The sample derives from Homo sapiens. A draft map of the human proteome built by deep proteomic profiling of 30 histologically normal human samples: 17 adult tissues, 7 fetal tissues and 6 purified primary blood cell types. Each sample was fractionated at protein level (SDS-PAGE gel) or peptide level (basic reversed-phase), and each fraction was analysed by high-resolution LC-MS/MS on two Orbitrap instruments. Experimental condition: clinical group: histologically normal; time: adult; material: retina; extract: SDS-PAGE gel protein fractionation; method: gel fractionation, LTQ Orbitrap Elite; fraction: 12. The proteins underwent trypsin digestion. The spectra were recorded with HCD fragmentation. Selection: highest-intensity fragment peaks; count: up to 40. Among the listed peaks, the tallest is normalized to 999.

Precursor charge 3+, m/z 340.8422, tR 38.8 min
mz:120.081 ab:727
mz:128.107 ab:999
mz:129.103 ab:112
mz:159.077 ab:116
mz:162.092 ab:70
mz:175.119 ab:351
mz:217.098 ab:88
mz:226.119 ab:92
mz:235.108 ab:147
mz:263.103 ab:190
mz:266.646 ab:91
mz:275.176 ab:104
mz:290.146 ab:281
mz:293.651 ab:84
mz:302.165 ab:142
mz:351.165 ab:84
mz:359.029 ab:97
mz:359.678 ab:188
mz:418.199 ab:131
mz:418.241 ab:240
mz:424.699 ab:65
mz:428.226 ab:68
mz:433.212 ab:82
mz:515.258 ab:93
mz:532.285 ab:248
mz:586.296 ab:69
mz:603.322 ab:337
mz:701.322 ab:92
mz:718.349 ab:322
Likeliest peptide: [+42.0106]-LFDANKDR
Assignment confidence: near certain, 99%
Other contenders: none close
PTMs: acetylation on the N-terminus | Molecular formula: C44H69N13O15 | Calculated monoisotopic mass: 1019.5036 Da | Share of listed intensity explained: 89% | Precursor neutral mass: 1019.505 Da | Residues the ladder does not order: none
Matched peaks: 128.107 a1, 120.081 immonium F, 175.119 y1, 603.322 y5, 718.349 y6, 290.146 y2, 532.285 y4, 418.241 y3, 263.103 internal-FD, 359.678 y6++, 235.108 internal-FD-CO, 302.165 y5++, 418.199 b3, 275.176 a2, 515.258 y4-NH3, 701.322 y6-NH3, 266.646 y4++, 351.165 y6-NH3++, 293.651 y5-NH3++, 433.212 y7++, 586.296 y5-NH3, 424.699 y7-NH3++